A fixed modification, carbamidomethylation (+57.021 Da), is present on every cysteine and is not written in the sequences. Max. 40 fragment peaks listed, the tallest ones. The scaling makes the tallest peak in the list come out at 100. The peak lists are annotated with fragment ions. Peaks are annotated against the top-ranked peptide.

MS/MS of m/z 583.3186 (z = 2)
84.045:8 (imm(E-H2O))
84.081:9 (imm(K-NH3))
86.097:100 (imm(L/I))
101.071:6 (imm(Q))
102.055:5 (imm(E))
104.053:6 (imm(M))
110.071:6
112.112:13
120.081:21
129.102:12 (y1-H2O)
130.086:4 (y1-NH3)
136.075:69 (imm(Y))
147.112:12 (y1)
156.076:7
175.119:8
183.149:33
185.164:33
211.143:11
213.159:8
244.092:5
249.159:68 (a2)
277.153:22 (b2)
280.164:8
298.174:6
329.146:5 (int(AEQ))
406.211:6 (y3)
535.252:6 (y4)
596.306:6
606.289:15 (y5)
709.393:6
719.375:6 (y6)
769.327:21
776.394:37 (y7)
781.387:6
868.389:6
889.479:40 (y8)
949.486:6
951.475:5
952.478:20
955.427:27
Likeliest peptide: YIIGIAEQMK
Match confidence: secure
Theoretical neutral mass: 1164.6213 Da | Backbone bonds with an ion: 7 of 9 | Measured neutral mass: 1164.623 Da

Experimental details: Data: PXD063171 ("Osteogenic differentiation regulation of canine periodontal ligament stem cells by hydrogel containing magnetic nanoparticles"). The sample originates from Canis lupus lupus. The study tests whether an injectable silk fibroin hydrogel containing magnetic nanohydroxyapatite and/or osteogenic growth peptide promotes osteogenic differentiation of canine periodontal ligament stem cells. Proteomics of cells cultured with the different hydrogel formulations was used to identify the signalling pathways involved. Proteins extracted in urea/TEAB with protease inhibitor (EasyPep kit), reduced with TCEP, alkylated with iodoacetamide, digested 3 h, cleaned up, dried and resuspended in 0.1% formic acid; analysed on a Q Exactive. Conditions of this sample: material: periodontal ligament stem cells. Proteins were subjected to digestion with trypsin. Mass spectrometer: Q Exactive.